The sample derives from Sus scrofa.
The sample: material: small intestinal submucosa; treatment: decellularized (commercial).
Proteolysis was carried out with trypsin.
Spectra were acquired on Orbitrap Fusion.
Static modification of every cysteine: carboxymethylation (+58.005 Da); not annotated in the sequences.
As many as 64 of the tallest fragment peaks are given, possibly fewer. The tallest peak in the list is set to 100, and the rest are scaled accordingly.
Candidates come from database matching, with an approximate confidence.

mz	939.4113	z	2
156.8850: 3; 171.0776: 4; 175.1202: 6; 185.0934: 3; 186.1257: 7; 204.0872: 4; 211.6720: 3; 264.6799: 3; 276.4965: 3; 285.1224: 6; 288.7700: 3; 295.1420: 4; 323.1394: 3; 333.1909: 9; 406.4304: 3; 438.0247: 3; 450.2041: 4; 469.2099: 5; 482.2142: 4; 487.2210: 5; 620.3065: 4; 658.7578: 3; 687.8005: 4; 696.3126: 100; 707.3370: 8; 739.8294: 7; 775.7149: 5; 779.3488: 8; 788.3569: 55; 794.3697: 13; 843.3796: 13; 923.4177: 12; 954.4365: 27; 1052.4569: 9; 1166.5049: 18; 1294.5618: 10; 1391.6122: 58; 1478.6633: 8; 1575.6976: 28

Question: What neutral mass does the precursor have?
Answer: (m/z − 1.00728) × 2 = 1876.808 Da.

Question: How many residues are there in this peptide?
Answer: Residues: 19.

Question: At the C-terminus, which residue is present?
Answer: R = arginine.

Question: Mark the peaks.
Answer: {"175.1202": "y1 +R", "333.1909": "y3 +SA", "620.3065": "y6 +ATD", "707.3370": "y7 +S", "794.3697": "y8 +S", "923.4177": "y9 +E", "1052.4569": "y10 +E", "1166.5049": "y11 +N", "1294.5618": "y13 +GA", "1391.6122": "y14 +P", "696.3126": "y14++", "1478.6633": "y15 +S", "739.8294": "y15++", "1575.6976": "y16 +P", "788.3569": "y16++", "487.2210": "b5", "687.8005": "y14-NH3++", "779.3488": "y16-H2O++", "843.3796": "y17-H2O++", "285.1224": "b3-H2O", "469.2099": "b5-H2O", "185.0934": "internal-PS"}

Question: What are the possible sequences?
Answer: SSQPSPGANEESSATDSAR
Match probability: 99%

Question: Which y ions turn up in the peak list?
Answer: y1, y3, y6, y7, y8, y9, y10, y11, y13, y14, y15 and y16.